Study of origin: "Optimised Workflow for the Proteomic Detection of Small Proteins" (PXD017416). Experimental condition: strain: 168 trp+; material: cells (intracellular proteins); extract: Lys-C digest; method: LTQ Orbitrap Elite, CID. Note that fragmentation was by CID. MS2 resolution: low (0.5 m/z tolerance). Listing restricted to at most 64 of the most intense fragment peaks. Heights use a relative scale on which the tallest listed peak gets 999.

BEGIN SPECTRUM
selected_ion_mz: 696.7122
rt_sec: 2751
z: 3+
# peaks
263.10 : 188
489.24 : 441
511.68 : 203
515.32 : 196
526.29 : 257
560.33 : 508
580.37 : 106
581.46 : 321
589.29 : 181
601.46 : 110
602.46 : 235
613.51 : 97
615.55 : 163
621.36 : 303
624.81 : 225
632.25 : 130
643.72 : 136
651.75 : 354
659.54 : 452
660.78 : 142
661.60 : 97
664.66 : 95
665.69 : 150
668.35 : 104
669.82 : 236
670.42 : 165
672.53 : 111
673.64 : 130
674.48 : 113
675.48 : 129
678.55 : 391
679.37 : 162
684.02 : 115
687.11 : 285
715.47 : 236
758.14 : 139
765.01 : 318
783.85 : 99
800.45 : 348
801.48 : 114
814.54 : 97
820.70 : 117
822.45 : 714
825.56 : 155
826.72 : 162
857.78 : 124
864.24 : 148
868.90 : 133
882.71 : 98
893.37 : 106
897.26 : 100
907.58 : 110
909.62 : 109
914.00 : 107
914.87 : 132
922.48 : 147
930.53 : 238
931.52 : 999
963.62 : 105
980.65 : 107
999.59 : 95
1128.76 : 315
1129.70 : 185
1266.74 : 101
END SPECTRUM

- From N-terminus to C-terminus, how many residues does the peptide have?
  Peptide length = 20 residues.

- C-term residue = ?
  The residue is lysine (K).

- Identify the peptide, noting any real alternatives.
  * IIPIGTETPSVSAYVADVQK [secure, 99%]

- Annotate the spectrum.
  489.24 y4, 560.33 y5, 632.25 y12++, 659.54 y6, 715.47 b14++, 765.01 b15++, 800.45 b16++, 822.45 y7, 825.56 b8, 826.72 y16++, 893.37 y8, 907.58 b18++, 922.48 b9, 931.52 y18++, 980.65 y9, 1266.74 b13

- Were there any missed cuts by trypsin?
  Missed cleavages: none.

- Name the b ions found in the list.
  b8, b9, b13, b14, b15, b16 and b18.